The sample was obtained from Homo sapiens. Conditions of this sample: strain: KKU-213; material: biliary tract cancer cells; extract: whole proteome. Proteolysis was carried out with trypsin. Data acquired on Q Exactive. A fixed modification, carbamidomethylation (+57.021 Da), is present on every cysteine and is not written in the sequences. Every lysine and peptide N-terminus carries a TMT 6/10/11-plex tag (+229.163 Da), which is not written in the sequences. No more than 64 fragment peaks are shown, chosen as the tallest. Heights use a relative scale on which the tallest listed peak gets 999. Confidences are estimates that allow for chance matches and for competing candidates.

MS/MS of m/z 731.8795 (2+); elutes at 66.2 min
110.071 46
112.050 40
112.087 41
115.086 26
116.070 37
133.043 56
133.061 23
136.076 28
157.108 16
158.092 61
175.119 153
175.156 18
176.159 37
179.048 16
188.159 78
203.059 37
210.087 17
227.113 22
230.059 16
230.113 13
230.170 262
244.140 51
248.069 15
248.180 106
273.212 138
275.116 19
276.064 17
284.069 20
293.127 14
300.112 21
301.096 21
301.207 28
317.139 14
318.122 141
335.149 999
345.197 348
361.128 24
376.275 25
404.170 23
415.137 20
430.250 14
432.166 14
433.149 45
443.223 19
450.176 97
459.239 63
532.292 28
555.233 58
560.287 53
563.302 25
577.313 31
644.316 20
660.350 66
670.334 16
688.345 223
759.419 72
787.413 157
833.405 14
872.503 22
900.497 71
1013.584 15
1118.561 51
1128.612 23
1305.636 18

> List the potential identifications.
  N[+0.9840]NTQVLIN[+0.9840]CR (prob. 99%)

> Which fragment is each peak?
175.119 -> y1 | 335.149 -> y2 | 450.176 -> y3 | 1118.561 -> y9 | 345.197 -> b1 | 459.239 -> b2 | 560.287 -> b3 | 688.345 -> b4 | 787.413 -> b5 | 900.497 -> b6 | 1013.584 -> b7 | 1128.612 -> b8 | 157.108 -> y1-H2O | 158.092 -> y1-NH3 | 317.139 -> y2-H2O | 318.122 -> y2-NH3 | 432.166 -> y3-H2O | 433.149 -> y3-NH3 | 670.334 -> b4-H2O | 532.292 -> a3 | 660.350 -> a4 | 759.419 -> a5 | 872.503 -> a6 | 230.113 -> internal-TQ | 248.069 -> internal-N[+0.9840]C-CO | 276.064 -> internal-N[+0.9840]C | 443.223 -> internal-NTQV | 112.087 -> immonium R-NH3 | 133.043 -> immonium C(cam) | 230.170 -> whole tag